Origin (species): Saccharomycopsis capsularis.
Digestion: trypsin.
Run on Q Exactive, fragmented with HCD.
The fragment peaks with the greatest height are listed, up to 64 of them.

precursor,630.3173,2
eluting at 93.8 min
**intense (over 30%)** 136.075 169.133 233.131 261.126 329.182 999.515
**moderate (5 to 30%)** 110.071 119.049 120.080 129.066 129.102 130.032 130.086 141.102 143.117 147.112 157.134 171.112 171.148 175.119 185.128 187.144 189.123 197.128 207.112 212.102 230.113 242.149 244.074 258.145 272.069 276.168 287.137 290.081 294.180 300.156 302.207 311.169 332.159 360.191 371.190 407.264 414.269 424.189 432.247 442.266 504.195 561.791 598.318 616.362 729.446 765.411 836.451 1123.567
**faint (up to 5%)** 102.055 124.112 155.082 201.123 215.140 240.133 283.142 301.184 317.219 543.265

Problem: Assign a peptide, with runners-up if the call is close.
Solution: M[Oxidation]LYAGATELFK
Reliability: high

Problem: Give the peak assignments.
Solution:
ion	m/z
y1	147.112
y2	294.180
y3	407.264
y7	765.411
y8	836.451
y9	999.515
b2	261.126
b3	424.189
y1-18	129.102
y1-17	130.086
y2-18	276.168
b2-64	197.128
b3-64	360.191
a2	233.131
precursor-64^2+	598.318
internal AG	129.066
internal GAT-18	212.102
internal GAT	230.113
Imm-E	102.055
Imm-F	120.080
Imm-Y	136.075

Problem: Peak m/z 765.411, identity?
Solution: The ion observed at m/z 765.411 is y7. It represents the last 7 residues (GATELFK), charge 1+.

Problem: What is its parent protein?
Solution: Aim7 protein (DASC09_018210, A0AAV5QIJ4, Saccharomycopsis crataegensis), residues 103 to 113.

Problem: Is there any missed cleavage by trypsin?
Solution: Missed sites: 0.

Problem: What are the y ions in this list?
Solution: y1, y2, y3, y7, y8 and y9.